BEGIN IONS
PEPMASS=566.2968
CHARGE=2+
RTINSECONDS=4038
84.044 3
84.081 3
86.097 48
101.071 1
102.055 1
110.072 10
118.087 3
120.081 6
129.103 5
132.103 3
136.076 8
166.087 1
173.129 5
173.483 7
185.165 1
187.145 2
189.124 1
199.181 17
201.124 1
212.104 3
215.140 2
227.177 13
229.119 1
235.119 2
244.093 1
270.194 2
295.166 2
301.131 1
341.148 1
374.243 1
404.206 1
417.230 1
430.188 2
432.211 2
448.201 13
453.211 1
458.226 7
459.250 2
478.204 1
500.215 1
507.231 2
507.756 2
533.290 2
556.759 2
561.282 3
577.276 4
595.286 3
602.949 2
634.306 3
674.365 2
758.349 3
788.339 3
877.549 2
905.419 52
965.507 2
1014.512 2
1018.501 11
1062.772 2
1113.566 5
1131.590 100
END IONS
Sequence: ILFYHPNEV
Reliability: confident
Modifications: none
Calculated mass: 1130.5760 Da
Bonds covered: 6 of 8
Order taken from the database: P6-E8
Peak assignments:
84.044	imm. E-H2O
86.097	imm. L/I
102.055	imm. E
110.072	imm. H
118.087	y1
120.081	imm. F
136.076	imm. Y
199.181	a2
212.104	int PN
227.177	b2
229.119	y2-H2O
235.119	int HP
244.093	int NE
301.131	int YH
341.148	int PNE
374.243	b3
448.201	int FYH
453.211	y7²⁺
458.226	y4
478.204	int HPNE
507.756	b8²⁺
561.282	int LFYH
577.276	y5-H2O
595.286	y5
674.365	b5
758.349	y6
905.419	y7
1014.512	b8
1018.501	y8
1131.590	prec

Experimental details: Organism: Homo sapiens. Sample conditions: run type: fraction series; strain: SK-N-MC expressing HLA-A*02:01; material: cells; health: Ewing sarcoma; treatment: untreated; extract: HLA class I peptides (bb7.2 immunoprecipitation); fraction: 4. Digestion enzyme: none used. Instrument = Orbitrap Fusion.